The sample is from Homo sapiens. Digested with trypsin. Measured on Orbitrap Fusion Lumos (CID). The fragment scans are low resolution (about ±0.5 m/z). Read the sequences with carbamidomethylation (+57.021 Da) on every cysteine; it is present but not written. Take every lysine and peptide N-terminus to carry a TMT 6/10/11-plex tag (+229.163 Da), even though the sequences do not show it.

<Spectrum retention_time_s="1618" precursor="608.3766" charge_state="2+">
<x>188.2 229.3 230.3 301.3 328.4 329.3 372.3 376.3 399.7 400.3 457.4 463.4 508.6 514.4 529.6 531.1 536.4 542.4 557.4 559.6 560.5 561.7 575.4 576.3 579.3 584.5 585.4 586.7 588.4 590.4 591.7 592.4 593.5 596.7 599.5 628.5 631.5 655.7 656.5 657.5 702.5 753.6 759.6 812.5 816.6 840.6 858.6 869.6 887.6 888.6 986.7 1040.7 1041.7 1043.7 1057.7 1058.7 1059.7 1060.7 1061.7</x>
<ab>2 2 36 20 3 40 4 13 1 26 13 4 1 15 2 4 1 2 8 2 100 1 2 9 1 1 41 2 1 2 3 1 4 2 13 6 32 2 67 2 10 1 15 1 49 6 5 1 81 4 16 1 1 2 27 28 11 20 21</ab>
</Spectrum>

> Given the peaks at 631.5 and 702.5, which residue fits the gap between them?
Here the gap is 71.0, a match for alanine (A) with its residue mass of 71.0.

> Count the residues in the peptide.
Residue count: 9.

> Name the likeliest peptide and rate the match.
VAGGAAPSK
Match confidence: firm

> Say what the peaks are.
{"301.3": "a1", "329.3": "b1", "372.3": "a2", "376.3": "y1", "400.3": "b2", "457.4": "b3", "463.4": "y2", "514.4": "b4", "542.4": "y3-H2O", "557.4": "a5", "560.5": "y3", "585.4": "b5", "599.5": "prec-H2O^2+", "628.5": "a6", "631.5": "y4", "656.5": "b6", "657.5": "b6 iso1", "702.5": "y5", "759.6": "y6", "816.6": "y7", "840.6": "b8", "887.6": "y8", "888.6": "y8 iso1"}

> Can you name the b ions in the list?
b1, b2, b3, b4, b5, b6 and b8.

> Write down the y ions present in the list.
y1, y2, y3, y4, y5, y6, y7 and y8.

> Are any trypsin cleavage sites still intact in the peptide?
No.

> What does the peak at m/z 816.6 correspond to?
Peak m/z 816.6 -> y7: the last 7 residues (GGAAPSK), charge 1+.